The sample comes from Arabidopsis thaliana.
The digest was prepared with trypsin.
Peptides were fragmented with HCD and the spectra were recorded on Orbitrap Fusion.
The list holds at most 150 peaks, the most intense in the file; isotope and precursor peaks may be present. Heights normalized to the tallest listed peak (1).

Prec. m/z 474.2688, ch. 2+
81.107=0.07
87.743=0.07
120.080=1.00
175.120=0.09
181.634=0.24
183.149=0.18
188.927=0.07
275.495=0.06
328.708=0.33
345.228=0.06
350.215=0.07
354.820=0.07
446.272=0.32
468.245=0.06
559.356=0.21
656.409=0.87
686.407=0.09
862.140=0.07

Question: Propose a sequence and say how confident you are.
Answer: SGFPITGLR (high)

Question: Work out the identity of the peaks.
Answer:
- 120.080: Imm-F
- 656.409: y6
- 328.708: y6^2+
- 446.272: y4
- 559.356: y5
- 175.120: y1
- 345.228: y3

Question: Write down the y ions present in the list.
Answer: y1, y3, y4, y5 and y6.

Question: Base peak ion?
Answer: m/z 120.080 represents Imm-F, namely the immonium ion of phenylalanine.